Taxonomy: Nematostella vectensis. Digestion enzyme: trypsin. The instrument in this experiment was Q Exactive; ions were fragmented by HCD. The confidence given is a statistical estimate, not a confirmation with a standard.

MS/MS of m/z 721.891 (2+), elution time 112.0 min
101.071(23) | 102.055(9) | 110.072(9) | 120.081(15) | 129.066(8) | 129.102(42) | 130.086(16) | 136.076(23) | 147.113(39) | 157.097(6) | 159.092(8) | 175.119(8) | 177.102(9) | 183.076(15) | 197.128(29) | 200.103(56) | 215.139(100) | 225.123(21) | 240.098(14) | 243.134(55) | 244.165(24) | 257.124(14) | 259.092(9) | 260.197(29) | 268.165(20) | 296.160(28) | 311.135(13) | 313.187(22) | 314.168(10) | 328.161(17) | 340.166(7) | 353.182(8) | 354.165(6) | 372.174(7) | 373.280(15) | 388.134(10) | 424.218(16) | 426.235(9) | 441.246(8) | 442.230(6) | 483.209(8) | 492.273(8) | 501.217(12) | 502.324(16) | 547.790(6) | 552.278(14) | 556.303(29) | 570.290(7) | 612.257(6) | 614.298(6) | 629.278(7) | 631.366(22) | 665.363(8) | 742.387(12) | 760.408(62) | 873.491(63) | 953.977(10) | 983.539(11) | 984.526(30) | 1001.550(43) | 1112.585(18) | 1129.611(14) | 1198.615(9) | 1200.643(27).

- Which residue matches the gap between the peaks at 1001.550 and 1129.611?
  For a gap of 128.061, the match is glutamine (Q), with residue mass 128.059.

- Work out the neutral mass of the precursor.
  1441.767 Da, calculated as (m/z − 1.00728) × 2.

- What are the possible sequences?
  ELAQQIEEEILK
ID confidence: 0.99

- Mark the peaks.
  imm Q at 101.07; a1 at 102.06; y1-18 at 129.10; y1-17 at 130.09; y1 at 147.11; internal AQ at 200.10; a2 at 215.14; b2-18 at 225.12; b2 at 243.13; internal QQ at 257.12; internal EE at 259.09; y2 at 260.20; b3-18 at 296.16; internal LAQ at 313.19; b3 at 314.17; internal AQQ at 328.16; internal IEE-18 at 354.17; internal IEE at 372.17; y3 at 373.28; internal EEE at 388.13; b4-18 at 424.22; internal LAQQ at 441.25; b4 at 442.23; y8-18^2 at 492.27; internal IEEE at 501.22; y4 at 502.32; b5-18 at 552.28; y9-18^2 at 556.30; b5 at 570.29; y5 at 631.37; b6-18 at 665.36; y6 at 760.41; y7 at 873.49; y8-18 at 983.54; y8-17 at 984.53; y8 at 1001.55; y9-17 at 1112.59; y9 at 1129.61; y10 at 1200.64

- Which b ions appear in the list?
  b2, b3, b4 and b5.

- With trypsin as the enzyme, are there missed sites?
  Zero.